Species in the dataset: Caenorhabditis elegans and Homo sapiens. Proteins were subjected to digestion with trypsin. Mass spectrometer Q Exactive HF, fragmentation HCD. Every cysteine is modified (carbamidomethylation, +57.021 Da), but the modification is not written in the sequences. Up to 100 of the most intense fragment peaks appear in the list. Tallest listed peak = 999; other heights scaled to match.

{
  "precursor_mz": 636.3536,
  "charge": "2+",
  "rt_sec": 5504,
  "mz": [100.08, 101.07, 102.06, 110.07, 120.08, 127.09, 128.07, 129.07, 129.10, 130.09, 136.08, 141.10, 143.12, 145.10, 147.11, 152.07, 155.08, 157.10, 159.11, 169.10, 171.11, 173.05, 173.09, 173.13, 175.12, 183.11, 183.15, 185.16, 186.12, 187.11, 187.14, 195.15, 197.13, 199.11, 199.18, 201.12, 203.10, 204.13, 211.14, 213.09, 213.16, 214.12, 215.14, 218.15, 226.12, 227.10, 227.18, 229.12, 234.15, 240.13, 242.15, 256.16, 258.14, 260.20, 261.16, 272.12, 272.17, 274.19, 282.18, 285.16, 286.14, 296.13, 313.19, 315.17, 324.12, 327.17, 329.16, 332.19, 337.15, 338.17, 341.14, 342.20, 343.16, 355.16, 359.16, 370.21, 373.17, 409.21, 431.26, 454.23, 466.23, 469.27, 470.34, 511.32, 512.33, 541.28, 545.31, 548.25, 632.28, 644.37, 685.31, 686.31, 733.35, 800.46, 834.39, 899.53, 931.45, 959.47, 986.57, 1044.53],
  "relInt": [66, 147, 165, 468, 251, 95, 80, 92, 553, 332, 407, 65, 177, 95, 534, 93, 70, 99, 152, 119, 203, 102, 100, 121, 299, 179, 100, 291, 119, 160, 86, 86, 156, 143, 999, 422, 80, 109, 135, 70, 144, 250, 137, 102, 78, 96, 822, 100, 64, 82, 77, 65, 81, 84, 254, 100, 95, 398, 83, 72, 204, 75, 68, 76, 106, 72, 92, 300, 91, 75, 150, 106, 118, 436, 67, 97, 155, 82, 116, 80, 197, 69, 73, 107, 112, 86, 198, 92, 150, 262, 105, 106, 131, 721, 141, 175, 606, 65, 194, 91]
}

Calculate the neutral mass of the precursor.
Multiplying (m/z − 1.00728) by 2 gives a neutral mass of 1270.693 Da.

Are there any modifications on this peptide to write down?
No modification to report.

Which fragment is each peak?
147.11: y1
204.13: y2
261.16: y3
332.19: y4
431.26: y5
545.31: y6
644.37: y7
800.46: y9
899.53: y10
986.57: y11
173.05: b2
286.14: b3
373.17: b4
129.10: y1-H2O
130.09: y1-NH3
186.12: y2-H2O
187.11: y2-NH3
315.17: y4-NH3
355.16: b4-H2O
454.23: b5-H2O
258.14: a3
256.16: int VGV
285.16: int NVA
313.19: int VVN
370.21: int GVVN

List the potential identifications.
* GDISVGVVNVAGGK	99%

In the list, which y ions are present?
y1, y2, y3, y4, y5, y6, y7, y9, y10 and y11.

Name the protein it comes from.
Nematode Specific Peptide family (nsph-3.2, Q17633, Caenorhabditis elegans), residues 310 to 323.

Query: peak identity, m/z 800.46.
Assignment for m/z 800.46: y9, i.e. the last 9 residues (GVVNVAGGK), charge 1+.